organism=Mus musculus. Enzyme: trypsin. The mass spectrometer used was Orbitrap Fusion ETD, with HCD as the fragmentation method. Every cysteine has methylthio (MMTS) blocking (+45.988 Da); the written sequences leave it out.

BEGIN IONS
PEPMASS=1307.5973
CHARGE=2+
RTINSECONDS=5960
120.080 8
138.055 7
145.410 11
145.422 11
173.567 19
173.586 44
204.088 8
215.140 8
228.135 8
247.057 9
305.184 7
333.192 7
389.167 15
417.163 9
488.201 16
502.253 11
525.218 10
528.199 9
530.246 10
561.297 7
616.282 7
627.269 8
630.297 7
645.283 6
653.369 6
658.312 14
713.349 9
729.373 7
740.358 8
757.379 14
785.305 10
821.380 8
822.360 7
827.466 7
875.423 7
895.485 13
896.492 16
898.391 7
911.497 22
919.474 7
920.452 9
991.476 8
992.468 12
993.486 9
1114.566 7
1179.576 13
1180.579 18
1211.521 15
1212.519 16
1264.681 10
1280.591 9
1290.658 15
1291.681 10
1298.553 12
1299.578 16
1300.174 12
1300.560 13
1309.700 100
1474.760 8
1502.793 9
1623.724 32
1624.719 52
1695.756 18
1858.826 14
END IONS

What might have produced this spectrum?
LGPCLQVYAPEVSPESIMECATGK (prob. 99%)

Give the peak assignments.
* 1624.719 = y15 isotope
* 1623.724 = y15
* 1212.519 = y11 isotope
* 1211.521 = y11
* 658.312 = b6
* 757.379 = b7
* 1298.553 = y12
* 502.253 = a5
* 530.246 = b5
* 525.218 = y5
* 785.305 = y7
* 920.452 = b8
* 417.163 = b4
* 991.476 = b9
* 740.358 = b7-NH3
* 898.391 = y8
* 305.184 = y3

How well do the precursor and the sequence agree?
We calculate m/z 1307.5901, so the error is +5.5 ppm.

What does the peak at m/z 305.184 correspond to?
m/z 305.184 is assigned as y3, that is, the last 3 residues (TGK), charge 1+.